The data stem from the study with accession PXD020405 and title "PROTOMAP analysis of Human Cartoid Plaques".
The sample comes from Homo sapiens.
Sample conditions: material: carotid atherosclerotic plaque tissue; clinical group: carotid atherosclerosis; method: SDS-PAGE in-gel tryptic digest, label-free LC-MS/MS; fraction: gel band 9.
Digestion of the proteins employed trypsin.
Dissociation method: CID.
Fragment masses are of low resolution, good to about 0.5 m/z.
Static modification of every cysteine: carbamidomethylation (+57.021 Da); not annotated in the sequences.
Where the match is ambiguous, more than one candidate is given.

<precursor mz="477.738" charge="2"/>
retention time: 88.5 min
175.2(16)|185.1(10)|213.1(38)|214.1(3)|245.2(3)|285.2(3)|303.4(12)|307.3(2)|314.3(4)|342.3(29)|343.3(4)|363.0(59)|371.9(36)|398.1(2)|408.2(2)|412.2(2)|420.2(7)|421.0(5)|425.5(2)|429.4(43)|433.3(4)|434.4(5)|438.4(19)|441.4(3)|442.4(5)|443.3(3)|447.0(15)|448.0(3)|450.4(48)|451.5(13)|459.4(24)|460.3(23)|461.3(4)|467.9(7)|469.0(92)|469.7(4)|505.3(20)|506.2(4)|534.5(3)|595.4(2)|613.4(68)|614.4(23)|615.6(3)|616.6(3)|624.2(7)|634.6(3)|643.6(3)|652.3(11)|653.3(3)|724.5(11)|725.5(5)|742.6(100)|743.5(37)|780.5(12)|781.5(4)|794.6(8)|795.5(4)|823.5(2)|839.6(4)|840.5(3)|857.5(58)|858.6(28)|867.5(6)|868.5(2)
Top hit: PDEYFKR [very strong, 99%]
Modifications: none
Formula: C44H63N11O13
Monoisotopic mass: 953.4607 Da
Backbone bonds with an ion: 6 of 6
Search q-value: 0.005
Species: Homo sapiens
Fragment matches:
175.2	y1
185.1	a2
213.1	b2
285.2	y2-18
303.4	y2
307.3	y4(2+)
314.3	a3
342.3	b3
371.9	y5(2+)
429.4	y6(2+)
433.3	y3-17
450.4	y3
451.5	y3 13C
469.0	precursor-18(2+)
505.3	b4
506.2	b4 13C
595.4	y4-18
613.4	y4
614.4	y4 13C
652.3	b5
653.3	b5 13C
724.5	y5-18
742.6	y5
743.5	y5 13C
780.5	b6
781.5	b6 13C
839.6	y6-18
857.5	y6
858.6	y6 13C